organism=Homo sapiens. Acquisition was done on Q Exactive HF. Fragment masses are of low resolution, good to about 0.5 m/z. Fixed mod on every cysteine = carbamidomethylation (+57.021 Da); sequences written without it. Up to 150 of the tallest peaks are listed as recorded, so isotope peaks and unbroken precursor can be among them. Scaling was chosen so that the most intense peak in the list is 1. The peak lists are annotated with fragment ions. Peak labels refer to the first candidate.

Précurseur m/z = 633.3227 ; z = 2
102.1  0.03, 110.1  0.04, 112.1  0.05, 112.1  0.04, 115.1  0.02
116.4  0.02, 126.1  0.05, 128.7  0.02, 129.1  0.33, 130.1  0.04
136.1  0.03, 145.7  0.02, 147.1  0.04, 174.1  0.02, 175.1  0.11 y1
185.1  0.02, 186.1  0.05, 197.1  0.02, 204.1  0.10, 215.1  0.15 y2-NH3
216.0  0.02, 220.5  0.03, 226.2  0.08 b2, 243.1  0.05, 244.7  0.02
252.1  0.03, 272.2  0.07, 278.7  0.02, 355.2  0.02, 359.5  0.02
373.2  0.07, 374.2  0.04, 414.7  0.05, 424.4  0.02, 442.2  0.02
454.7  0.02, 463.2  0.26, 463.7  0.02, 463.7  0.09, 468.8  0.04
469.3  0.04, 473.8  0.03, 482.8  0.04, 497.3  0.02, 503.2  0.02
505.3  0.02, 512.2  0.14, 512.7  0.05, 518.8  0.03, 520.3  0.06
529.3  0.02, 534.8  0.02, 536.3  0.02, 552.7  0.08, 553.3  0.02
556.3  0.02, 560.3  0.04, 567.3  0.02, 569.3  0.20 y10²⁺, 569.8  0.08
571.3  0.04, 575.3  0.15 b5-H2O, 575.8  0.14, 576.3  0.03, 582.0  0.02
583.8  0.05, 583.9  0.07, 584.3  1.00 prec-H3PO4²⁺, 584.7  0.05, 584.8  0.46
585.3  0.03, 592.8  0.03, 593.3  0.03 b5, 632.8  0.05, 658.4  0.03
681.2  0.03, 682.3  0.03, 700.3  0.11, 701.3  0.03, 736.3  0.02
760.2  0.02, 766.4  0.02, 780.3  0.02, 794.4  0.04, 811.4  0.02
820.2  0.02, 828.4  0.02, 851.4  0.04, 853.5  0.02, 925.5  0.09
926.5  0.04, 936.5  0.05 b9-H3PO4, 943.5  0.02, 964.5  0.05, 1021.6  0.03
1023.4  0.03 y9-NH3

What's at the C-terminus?
R = arginine.

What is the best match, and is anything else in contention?
KPAS[+79.9663]EKAKNGR - fairly high